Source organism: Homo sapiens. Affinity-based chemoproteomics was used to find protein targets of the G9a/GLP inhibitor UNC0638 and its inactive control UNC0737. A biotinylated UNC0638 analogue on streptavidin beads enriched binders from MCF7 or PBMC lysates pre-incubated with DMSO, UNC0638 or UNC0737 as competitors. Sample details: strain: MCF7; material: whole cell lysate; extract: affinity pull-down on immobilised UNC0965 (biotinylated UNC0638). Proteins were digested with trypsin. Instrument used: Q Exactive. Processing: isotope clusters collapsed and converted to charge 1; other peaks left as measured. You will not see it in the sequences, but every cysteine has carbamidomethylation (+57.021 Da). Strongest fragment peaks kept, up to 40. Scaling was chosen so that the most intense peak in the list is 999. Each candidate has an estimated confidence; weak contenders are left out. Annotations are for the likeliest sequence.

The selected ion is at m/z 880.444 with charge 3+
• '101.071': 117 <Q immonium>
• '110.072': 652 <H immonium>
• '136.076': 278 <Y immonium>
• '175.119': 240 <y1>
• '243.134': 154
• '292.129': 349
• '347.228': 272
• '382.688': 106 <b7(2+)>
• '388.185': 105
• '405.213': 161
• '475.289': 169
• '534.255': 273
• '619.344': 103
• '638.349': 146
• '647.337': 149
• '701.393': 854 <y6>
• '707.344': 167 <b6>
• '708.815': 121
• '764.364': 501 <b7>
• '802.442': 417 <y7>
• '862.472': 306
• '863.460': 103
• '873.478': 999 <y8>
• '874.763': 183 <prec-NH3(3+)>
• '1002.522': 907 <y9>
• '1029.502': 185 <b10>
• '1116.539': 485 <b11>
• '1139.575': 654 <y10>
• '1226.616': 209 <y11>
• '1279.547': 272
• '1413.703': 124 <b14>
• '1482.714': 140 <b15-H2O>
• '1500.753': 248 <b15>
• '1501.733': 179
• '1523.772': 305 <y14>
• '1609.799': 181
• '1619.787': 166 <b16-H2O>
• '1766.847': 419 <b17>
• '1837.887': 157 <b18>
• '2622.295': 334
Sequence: RTATYNGPPASPSLSHEATPLSQTR - strong
Modified residues: none
Formula: C112H179N35O39
Theoretical neutral mass: 2638.3099 Da
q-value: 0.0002
From protein: MAP/microtubule affinity-regulating kinase 3 (MARK3, P27448)
Residues: 573-597
Protein's organism: Homo sapiens